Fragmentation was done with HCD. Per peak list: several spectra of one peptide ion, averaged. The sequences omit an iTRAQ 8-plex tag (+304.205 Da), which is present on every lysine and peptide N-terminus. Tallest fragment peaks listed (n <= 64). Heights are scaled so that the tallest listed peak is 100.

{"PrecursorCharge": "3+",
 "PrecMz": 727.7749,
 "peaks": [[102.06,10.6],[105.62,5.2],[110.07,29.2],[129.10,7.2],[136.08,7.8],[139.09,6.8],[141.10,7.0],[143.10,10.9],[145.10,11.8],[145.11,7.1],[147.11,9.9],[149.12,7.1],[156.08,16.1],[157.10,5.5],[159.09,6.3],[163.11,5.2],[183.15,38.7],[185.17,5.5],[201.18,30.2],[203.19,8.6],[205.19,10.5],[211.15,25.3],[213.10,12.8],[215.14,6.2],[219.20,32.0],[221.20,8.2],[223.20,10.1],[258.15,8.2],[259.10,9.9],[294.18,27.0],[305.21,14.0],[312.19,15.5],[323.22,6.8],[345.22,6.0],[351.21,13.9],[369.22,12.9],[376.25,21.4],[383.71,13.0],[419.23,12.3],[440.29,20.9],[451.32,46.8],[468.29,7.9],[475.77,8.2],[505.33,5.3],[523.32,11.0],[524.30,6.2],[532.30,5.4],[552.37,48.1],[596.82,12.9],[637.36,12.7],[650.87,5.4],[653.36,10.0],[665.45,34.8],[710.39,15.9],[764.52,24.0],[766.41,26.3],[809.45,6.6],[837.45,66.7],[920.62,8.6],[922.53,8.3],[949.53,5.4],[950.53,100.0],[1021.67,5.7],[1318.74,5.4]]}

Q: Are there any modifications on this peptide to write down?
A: Negative.

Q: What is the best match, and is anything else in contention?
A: AFNEALPLTGVVLTK
Match confidence: 0.99

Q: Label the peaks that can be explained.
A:
102.06 → Imm-E
129.10 → int. GV-CO
157.10 → int. GV
183.15 → int. LP-CO
211.15 → int. LP
215.14 → int. LT
258.15 → int. TGV
294.18 → int. PLT-H2O
305.21 → cleaved tag
312.19 → int. PLT
369.22 → int. PLTG
376.25 → b1+
451.32 → y1+
468.29 → int. PLTGV
523.32 → b2+
552.37 → y2+
637.36 → b3+
665.45 → y3+
764.52 → y4+
766.41 → b4+
809.45 → a5+
837.45 → b5+
920.62 → y6+
922.53 → a6+
950.53 → b6+
1021.67 → y7+
1318.74 → b10+

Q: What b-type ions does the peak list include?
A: b1, b2, b3, b4, b5, b6 and b10.

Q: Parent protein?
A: Signal recognition particle protein (ffh, P0AGD7), residues 235 to 249.

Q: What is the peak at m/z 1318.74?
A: The ion observed at m/z 1318.74 is b10+. It represents the first 10 residues (AFNEALPLTG), charge 1+.